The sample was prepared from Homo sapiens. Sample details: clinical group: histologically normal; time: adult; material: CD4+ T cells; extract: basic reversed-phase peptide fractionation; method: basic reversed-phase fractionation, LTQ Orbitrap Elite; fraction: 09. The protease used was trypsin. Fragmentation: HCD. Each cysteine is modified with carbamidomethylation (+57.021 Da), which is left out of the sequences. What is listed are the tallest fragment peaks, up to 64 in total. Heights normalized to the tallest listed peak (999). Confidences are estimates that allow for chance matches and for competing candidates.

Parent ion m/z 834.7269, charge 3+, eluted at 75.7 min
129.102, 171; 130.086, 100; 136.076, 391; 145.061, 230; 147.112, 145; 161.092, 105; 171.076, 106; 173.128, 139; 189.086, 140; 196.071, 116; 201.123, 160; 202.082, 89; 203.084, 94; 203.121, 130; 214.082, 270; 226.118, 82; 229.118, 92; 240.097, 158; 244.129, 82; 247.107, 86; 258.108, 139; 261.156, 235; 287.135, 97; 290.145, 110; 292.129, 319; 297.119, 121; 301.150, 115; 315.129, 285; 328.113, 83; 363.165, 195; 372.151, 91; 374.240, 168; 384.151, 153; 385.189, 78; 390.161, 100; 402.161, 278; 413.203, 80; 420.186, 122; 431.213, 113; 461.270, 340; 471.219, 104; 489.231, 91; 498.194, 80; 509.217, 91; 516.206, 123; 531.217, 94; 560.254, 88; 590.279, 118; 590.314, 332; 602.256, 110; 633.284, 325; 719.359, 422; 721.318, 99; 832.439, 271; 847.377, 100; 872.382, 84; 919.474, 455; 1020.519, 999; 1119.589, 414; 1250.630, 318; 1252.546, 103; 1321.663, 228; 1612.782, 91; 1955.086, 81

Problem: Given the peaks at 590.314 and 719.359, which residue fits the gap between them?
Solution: The separation is 129.045, consistent with glutamate (E) at residue mass 129.043.

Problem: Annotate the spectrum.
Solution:
147.112,y(1)
261.156,y(2)
374.240,y(3)
461.270,y(4)
590.314,y(5)
719.359,y(6)
832.439,y(7)
919.474,y(8)
1020.519,y(9)
1119.589,y(10)
1250.630,y(11)
1321.663,y(12)
1612.782,y(14)
145.061,b(1)
633.284,b(6)
1252.546,b(11)
129.102,y(1)-18
130.086,y(1)-17
244.129,y(2)-17
214.082,b(2)-18
315.129,b(3)-18
402.161,b(4)-18
516.206,b(5)-18
872.382,b(8)-18
161.092,int(ST-28)
171.076,int(ST-18)
173.128,int(VT-28)
189.086,int(ST)
201.123,int(VT)
202.082,int(SN)
203.084,int(AM)
229.118,int(VE)
240.097,int(EQ-18)
258.108,int(EQ)
292.129,int(QY)
301.150,int(SNV)
363.165,int(YQA)
390.161,int(STSN)
420.186,int(QYQ)
431.213,int(TSLE)
471.219,int(NVEQ)
136.076,imm Y

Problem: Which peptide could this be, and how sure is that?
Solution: (carb)-TSTSNVEQYQAMVTSLEESLNK - 0.99

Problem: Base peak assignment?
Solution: The peak at m/z 1020.519 is the ion y(9), which here means the last 9 residues (TSLEESLNK), charge 1+.

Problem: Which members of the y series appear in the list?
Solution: y1, y2, y3, y4, y5, y6, y7, y8, y9, y10, y11, y12 and y14.

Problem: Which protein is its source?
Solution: Nucleoprotein TPR (TPR, P12270), residues 957 to 978.

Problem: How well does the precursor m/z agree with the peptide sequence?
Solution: Compared with the calculated m/z (834.7270), the error amounts to -0.1 ppm.